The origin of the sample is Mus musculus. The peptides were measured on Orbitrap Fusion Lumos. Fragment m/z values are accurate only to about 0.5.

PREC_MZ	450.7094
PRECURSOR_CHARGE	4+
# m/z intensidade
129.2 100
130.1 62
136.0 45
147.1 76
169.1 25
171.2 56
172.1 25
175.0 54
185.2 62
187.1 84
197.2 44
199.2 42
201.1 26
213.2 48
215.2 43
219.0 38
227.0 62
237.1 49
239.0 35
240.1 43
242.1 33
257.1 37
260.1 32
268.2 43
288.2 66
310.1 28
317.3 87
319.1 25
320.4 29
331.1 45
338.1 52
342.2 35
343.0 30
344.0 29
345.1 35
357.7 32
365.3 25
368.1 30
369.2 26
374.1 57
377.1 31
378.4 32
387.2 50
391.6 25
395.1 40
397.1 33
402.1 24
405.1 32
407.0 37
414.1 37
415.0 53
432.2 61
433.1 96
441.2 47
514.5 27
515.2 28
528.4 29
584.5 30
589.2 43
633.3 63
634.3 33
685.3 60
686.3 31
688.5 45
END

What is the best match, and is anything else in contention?
#1 QKT[Phospho]PFQENDGDSLLK, 85%
#2 QKTPFQENDGDS[Phospho]LLK, 15%

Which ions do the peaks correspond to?
y1 (147.1) | b2 (257.1) | y2 (260.1) | y7-H2O^2+ (365.3) | y7^2+ (374.1) | y11^2+ (633.3)

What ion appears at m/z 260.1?
The m/z 260.1 peak is y2, meaning the last 2 residues (LK), charge 1+.